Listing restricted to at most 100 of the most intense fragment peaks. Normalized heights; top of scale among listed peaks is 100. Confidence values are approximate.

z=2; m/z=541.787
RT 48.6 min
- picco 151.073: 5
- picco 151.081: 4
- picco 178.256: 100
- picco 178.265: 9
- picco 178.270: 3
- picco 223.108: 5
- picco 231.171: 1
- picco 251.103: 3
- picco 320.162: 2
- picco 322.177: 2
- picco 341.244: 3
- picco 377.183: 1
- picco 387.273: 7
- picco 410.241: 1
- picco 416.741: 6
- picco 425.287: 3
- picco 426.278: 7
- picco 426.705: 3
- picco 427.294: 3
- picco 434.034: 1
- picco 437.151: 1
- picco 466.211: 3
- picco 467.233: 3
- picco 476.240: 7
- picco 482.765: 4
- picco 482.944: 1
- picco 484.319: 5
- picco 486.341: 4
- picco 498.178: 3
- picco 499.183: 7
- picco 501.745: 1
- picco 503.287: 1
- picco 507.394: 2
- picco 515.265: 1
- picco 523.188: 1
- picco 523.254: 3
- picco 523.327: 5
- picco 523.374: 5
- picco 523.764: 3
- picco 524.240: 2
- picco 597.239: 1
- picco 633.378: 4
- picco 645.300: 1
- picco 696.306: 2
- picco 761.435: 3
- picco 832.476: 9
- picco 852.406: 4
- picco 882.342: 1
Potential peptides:
#1 SYAQM(+15.99)VRVL, probability 99%
Modifications: oxidation on M5
Monoisotopic mass: 1081.5590 Da
Share of listed intensity explained: 24%
Organism: Homo sapiens
Residues the ladder does not order: S1-Y2
Explained peaks: 231.17 y2+, 387.27 y3+, 486.34 y4+, 633.38 y5+, 761.44 y6+, 832.48 y7+, 416.74 y7++, 251.10 b2+, 597.24 b5+, 696.31 b6+, 852.41 b7+, 426.71 b7++, 476.24 b8++, 467.23 b8-H2O++, 223.11 a2+

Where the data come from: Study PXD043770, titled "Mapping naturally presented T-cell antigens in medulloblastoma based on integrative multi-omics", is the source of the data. The sample analysed here came from Homo sapiens. Experimental condition: material: brain tumor tissue; clinical group: medulloblastoma; extract: HLA class I immunoprecipitation (W6/32). Protease: none. Fragmentation was carried out by CID, with Orbitrap Fusion Lumos as the instrument.